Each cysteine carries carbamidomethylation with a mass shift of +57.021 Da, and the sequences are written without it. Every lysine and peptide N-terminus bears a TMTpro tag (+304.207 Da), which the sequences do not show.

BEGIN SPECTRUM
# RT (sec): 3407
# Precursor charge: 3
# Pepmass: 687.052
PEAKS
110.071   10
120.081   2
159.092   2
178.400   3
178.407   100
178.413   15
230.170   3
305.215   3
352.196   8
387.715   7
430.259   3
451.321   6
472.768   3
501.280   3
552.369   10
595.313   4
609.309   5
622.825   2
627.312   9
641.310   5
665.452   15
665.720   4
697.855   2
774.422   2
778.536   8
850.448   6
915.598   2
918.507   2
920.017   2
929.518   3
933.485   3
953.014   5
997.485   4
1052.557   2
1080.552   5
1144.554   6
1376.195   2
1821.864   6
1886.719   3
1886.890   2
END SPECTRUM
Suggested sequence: TETVDM(ox)FHILTK
Est. probability: 99%
Modified residues: oxidation on M6; Formula: C80[13C]14H153N17[15N]4O27S; Calculated monoisotopic mass: 2058.1317 Da; Explained intensity: 32%; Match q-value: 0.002; Source protein: Ubiquitin conjugation factor E4 B (UBE4B, O95155); Taxon: Homo sapiens; Precursor neutral mass: 2058.134 Da; Order not fixed by the main ion series: T1-D5
Marked peaks:
* 110.071 = Imm-H
* 120.081 = Imm-F
* 305.215 = intact tag
* 451.321 = y1
* 552.369 = y2
* 641.310 = b8++
* 665.452 = y3
* 665.720 = prec-CH4SO+++
* 697.855 = b9++
* 778.536 = y4
* 850.448 = b5
* 915.598 = y5
* 933.485 = b6-CH4SO
* 997.485 = b6
* 1080.552 = b7-CH4SO
* 1144.554 = b7

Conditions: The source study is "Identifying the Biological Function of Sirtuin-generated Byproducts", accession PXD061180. This sample is of Homo sapiens origin. Conditions of this sample: strain: HCT116; material: cell lysate; extract: soluble fraction after 48-58 °C heat gradient; multiplexed treatments: water control, O-acetyl-ADP-ribose, ADP-ribose, nicotinamide, NAD, AMP (1 mM each). Cleaved with trypsin. The measurements used Orbitrap Fusion Lumos as the mass spectrometer and HCD for fragmentation.